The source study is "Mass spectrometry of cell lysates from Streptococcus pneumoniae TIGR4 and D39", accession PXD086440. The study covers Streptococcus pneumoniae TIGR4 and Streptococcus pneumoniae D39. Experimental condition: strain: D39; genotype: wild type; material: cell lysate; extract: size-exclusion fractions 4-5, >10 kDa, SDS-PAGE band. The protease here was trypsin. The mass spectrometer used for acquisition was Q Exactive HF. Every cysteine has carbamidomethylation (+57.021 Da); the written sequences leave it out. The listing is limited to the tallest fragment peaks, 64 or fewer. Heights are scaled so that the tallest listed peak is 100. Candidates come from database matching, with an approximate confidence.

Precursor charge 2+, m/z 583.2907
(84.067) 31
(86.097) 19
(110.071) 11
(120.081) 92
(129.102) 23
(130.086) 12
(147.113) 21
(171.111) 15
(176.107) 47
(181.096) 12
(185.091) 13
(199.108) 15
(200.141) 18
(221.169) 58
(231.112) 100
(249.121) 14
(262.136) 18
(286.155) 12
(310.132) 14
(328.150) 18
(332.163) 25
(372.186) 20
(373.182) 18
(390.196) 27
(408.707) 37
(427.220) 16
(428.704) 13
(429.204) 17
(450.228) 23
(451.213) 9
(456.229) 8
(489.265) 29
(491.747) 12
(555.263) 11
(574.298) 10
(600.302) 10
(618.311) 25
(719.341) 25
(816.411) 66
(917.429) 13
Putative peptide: FTTPTEVQDK 0.99
Modified residues: none
Precursor error: +0.5 ppm
Protein's organism: Streptococcus pneumoniae
Residues the ladder does not order: F1-T2, P4-T5
Fragment assignments: 120.081 [F immonium], 129.102 [y1-18], 130.086 [y1-17], 147.113 [y1], 171.111 [int(TP-28)], 181.096 [int(TP-18)], 199.108 [int(TP)], 231.112 [b2-18], 249.121 [b2], 262.136 [y2], 328.150 [int(PTE)], 332.163 [b3-18], 372.186 [y3-18], 390.196 [y3], 408.707 [y7(2+)], 427.220 [int(PTEV)], 450.228 [y8-18(2+)], 489.265 [y4], 600.302 [y5-18], 618.311 [y5], 816.411 [y7]